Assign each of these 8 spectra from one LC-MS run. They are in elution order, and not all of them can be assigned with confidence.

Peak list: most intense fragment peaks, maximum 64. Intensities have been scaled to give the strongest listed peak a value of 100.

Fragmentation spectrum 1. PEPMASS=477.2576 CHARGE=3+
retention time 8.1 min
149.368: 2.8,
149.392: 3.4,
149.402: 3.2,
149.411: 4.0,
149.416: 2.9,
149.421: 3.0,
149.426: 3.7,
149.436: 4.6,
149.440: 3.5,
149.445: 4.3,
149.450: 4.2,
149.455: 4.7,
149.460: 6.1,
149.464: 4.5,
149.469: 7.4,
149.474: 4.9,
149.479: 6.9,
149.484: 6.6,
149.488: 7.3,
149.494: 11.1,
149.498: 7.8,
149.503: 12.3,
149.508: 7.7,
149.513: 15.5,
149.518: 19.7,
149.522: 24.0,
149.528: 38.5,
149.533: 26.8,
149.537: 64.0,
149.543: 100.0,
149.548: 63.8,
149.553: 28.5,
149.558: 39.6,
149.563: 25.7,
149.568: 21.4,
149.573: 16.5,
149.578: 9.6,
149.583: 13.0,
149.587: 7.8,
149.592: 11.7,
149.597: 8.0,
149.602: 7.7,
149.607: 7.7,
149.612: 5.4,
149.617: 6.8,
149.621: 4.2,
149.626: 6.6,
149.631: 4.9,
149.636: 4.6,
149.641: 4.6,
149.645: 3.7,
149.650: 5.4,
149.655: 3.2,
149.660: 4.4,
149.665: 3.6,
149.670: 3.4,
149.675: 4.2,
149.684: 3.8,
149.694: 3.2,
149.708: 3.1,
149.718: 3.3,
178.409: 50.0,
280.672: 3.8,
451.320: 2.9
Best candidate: no reliable match

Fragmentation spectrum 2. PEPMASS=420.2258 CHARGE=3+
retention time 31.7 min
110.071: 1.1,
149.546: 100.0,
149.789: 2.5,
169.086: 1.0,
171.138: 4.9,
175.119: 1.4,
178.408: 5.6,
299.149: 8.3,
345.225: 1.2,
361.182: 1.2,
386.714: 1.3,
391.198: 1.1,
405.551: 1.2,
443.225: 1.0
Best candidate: no reliable match

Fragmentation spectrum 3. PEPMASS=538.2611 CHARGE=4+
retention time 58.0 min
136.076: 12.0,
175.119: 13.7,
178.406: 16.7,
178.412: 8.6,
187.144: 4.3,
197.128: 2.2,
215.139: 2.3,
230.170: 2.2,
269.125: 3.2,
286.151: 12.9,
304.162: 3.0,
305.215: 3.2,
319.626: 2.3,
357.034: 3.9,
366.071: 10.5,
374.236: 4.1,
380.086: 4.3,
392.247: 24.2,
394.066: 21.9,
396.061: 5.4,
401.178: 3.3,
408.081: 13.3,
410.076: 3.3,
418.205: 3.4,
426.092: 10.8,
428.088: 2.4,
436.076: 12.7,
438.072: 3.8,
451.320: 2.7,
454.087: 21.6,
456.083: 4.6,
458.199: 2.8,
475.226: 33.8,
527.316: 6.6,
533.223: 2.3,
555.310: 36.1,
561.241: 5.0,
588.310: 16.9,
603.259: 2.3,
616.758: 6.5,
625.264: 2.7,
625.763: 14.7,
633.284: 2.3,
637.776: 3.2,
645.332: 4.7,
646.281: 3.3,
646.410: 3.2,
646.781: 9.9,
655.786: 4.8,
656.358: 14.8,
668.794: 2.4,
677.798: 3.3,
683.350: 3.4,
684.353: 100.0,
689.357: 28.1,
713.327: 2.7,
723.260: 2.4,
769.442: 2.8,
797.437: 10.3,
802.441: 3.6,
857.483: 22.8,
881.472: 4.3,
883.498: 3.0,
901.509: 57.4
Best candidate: unidentified

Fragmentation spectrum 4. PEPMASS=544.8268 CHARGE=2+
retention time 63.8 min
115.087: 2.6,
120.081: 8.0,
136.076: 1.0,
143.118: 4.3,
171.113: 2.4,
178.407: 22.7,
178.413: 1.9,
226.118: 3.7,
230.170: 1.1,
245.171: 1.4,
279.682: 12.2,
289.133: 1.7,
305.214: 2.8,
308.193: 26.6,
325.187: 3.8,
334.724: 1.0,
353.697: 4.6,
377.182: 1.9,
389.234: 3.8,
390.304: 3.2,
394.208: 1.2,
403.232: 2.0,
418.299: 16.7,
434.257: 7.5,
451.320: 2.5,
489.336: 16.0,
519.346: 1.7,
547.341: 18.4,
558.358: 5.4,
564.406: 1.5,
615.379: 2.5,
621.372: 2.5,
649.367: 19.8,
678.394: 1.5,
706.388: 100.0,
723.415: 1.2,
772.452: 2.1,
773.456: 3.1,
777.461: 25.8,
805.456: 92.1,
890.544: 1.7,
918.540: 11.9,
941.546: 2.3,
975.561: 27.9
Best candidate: none found

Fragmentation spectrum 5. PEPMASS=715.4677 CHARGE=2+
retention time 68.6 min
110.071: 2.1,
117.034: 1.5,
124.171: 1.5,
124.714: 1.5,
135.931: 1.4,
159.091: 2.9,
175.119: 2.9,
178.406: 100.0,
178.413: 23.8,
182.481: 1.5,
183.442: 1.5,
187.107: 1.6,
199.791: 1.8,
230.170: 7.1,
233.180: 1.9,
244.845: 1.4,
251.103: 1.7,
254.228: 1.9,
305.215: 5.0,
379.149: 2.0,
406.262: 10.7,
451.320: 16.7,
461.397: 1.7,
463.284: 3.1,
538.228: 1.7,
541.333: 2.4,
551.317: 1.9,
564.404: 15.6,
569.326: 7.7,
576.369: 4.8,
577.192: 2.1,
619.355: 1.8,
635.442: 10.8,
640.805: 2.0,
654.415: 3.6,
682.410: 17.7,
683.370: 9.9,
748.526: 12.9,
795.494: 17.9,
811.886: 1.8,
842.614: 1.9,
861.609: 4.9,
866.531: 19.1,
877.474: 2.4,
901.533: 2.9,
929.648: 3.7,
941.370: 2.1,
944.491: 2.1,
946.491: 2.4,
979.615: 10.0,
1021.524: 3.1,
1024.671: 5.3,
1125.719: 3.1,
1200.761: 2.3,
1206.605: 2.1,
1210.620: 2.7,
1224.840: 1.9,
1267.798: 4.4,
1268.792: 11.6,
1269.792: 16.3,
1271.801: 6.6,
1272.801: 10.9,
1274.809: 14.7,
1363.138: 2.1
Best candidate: no confident match

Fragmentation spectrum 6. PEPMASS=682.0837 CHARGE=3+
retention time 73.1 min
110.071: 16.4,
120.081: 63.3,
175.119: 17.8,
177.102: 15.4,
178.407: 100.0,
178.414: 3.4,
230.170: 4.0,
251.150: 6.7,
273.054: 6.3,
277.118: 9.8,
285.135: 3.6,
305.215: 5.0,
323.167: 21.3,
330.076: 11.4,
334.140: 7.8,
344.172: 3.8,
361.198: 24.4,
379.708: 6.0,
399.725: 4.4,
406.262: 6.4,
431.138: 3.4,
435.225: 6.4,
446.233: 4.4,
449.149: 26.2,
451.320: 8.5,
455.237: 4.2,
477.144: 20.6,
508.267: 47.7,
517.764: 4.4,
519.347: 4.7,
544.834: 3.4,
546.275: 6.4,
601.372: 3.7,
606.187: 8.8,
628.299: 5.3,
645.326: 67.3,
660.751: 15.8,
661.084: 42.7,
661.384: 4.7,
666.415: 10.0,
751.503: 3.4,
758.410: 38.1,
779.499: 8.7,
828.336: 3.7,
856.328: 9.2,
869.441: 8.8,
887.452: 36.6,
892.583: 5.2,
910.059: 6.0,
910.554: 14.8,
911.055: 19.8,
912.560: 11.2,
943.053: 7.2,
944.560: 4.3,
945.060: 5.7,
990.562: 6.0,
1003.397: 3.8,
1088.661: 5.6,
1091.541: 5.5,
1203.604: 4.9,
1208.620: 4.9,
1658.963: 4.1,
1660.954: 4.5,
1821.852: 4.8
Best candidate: not identified

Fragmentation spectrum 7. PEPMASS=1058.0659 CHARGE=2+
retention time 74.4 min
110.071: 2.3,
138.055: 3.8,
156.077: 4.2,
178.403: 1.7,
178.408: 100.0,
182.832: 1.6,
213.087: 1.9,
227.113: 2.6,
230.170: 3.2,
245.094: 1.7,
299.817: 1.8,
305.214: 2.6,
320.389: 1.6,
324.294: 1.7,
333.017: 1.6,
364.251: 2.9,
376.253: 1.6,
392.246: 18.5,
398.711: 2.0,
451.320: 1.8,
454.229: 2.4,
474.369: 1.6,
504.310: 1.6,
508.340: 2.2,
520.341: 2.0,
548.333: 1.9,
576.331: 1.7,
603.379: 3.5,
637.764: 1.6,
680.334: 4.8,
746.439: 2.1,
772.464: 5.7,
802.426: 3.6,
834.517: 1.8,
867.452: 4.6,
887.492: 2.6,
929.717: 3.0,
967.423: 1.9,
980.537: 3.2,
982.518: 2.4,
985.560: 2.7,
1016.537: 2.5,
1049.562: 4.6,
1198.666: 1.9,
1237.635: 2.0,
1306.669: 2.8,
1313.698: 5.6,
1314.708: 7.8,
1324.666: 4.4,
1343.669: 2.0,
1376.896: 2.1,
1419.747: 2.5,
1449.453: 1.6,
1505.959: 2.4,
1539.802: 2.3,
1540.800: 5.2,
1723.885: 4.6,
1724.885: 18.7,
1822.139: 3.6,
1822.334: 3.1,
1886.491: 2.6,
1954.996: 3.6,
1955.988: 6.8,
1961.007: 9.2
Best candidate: [+304.2071]-SPSPEPTVEDVISQVAR 0.85 or other 0.15
Identified fragments: 305.214: tag ion; 364.251: a1+; 392.246: b1+; 548.333: a3+; 576.331: b3+; 772.464: y7+; 802.426: b5+; 887.492: y8+; 982.518: b7-H2O+; 1016.537: y9+; 1313.698: y12+; 1314.708: y12+ 13C; 1343.669: b10+; 1539.802: y14+; 1723.885: y16+

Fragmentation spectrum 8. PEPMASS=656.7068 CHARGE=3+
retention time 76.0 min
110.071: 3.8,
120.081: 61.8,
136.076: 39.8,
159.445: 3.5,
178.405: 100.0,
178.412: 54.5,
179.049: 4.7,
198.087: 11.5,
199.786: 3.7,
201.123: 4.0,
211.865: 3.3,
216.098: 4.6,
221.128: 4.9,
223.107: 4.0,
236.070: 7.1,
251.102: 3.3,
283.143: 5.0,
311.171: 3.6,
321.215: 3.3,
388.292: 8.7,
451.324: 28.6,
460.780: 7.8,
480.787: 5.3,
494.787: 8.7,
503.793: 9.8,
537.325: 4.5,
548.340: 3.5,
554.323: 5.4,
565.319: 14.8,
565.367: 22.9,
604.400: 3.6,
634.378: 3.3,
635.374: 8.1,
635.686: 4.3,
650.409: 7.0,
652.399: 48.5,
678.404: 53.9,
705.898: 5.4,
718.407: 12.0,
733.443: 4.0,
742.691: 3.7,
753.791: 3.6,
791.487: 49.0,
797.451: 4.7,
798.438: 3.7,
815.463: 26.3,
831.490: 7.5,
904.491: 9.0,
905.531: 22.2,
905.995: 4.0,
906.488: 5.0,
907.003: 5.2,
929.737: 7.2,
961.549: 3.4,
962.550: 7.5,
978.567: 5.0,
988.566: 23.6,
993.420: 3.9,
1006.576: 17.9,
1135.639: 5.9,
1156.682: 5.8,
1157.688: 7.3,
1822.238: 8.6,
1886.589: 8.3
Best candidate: unknown

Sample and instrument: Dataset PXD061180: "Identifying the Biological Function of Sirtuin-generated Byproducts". In terms of species, the sample is from Homo sapiens. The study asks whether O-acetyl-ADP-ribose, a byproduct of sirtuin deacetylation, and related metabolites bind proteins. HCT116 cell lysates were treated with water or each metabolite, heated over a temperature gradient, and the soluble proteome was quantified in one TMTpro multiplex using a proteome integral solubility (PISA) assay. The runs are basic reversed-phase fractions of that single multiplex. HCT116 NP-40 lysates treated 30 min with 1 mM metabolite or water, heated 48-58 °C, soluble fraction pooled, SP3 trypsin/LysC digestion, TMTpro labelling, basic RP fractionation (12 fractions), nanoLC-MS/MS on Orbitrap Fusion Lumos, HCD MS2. Sample details: strain: HCT116; material: cell lysate; extract: soluble fraction after 48-58 °C heat gradient; multiplexed treatments: water control, O-acetyl-ADP-ribose, ADP-ribose, nicotinamide, NAD, AMP (1 mM each). Protein cleavage by trypsin. Tandem mass spectra were obtained on Orbitrap Fusion Lumos by means of HCD fragmentation.